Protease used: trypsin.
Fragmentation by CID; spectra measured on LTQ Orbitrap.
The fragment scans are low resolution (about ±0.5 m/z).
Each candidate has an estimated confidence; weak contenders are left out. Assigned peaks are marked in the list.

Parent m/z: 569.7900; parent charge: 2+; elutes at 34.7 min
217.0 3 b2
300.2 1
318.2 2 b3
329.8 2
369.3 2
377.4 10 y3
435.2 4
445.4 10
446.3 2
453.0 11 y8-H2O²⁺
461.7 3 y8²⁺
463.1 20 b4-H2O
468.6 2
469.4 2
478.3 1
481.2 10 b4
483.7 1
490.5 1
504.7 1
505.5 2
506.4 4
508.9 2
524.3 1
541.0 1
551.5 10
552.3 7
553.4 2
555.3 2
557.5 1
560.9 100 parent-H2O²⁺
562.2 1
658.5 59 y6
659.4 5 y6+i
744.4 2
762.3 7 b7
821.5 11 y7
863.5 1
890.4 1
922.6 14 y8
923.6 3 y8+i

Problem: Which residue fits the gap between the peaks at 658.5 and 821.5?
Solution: The spacing comes out at 163.0. That corresponds to tyrosine (Y), residue mass 163.1.

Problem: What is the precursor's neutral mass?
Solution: Neutral mass: 1137.565 Da; formula: (m/z − 1.00728) × 2.

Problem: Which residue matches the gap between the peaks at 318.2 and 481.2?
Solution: Delta = 163.0; match: tyrosine (Y) (residue mass 163.1).

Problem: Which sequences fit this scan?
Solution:
1. TDTYPAITTR 99%

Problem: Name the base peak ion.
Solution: The ion parent-H2O²⁺ accounts for m/z 560.9: the whole peptide after loss of water.

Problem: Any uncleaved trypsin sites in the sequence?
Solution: No, none.

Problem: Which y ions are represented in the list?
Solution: y3, y6, y7 and y8.